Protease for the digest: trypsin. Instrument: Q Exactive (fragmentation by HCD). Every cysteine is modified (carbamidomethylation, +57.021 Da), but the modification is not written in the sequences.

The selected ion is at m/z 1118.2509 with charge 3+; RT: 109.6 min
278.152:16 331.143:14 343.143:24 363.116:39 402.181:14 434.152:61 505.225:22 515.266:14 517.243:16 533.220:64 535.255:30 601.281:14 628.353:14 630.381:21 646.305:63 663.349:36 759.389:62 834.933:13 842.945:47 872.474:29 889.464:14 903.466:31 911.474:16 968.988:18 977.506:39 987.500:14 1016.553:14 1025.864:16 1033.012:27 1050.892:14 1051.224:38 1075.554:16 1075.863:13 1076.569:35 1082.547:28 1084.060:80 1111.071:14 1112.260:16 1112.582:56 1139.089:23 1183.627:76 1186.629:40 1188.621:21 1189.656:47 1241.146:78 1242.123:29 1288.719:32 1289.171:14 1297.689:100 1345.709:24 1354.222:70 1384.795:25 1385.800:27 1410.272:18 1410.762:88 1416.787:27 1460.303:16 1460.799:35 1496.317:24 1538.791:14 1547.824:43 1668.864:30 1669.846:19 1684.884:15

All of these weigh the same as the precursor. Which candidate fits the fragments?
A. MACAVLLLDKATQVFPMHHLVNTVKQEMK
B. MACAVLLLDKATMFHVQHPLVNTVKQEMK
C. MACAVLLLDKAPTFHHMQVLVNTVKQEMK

The peptide is MACAVLLLDKAPTFHHMQVLVNTVKQEMK (C). The b and y ions that match come to 25 for A, 25 for B and 36 for C.

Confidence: confident, 99%
Labelled peaks: y2 = 278.15 | int CAV = 331.14 | b3 = 363.12 | int ACAV = 402.18 | b4 = 434.15 | a5 = 505.23 | y4-H2O = 517.24 | b5 = 533.22 | y4 = 535.26 | b6 = 646.31 | y5 = 663.35 | b7 = 759.39 | b15^2 = 834.93 | y14^2 = 842.95 | b8 = 872.47 | b16^2 = 903.47 | y15^2 = 911.47 | b17^2 = 968.99 | y8 = 977.51 | b9 = 987.50 | b18^2 = 1033.01 | y27^3 = 1050.89 | y27^3 iso1 = 1051.22 | y18-NH3^2 = 1075.55 | y9 = 1076.57 | b19^2 = 1082.55 | y18^2 = 1084.06 | y19-NH3^2 = 1111.07 | p-NH3^3 = 1112.58 | b20^2 = 1139.09 | y20^2 = 1183.63 | b11 = 1186.63 | b21^2 = 1188.62 | y10 = 1189.66 | y21^2 = 1241.15 | y11 = 1288.72 | y22-NH3^2 = 1289.17 | y22^2 = 1297.69 | b24^2 = 1345.71 | y23^2 = 1354.22 | y24^2 = 1410.76 | y12 = 1416.79 | y25^2 = 1460.30 | y25^2 iso1 = 1460.80 | y13 = 1547.82 | b15 = 1668.86 | y14 = 1684.88